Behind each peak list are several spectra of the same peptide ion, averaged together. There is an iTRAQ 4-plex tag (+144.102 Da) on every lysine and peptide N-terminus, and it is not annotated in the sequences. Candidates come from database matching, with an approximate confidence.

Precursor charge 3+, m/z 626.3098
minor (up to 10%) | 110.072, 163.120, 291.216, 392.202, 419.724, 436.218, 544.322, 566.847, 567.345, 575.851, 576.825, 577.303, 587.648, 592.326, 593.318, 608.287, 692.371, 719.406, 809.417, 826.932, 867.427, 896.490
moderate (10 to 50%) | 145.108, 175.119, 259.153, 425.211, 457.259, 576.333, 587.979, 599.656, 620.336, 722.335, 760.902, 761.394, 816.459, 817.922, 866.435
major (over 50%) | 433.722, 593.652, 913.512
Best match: NHSGSRT[Phospho]PPVALSSSR, probability 95%
Elemental formula: C71[13C]3H126N26[15N]O28P | Theoretical neutral mass: 1875.9074 Da | Explained intensity: 69% | Taxon: Mus musculus | Residues the ladder does not order: H2-R6, A11-L12
What each peak is:
- 433.722: b7-H3PO4++
- 913.512: y9
- 593.652: p-H3PO4+++
- 457.259: y9++
- 866.435: b7-H3PO4
- 175.119: y1
- 259.153: b1
- 620.336: y6
- 761.394: y15-H3PO4++ iso1
- 816.459: y8
- 145.108: whole tag
- 760.902: y15-H3PO4++
- 692.371: y14-H3PO4++
- 392.202: b6++
- 896.490: y9-NH3
- 110.072: Imm-H
- 867.427: b7-H3PO4 iso1
- 719.406: y7
- 576.825: y11-H3PO4++
- 436.218: y4

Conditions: The sample material stems from Mus musculus. Fragmentation used: HCD.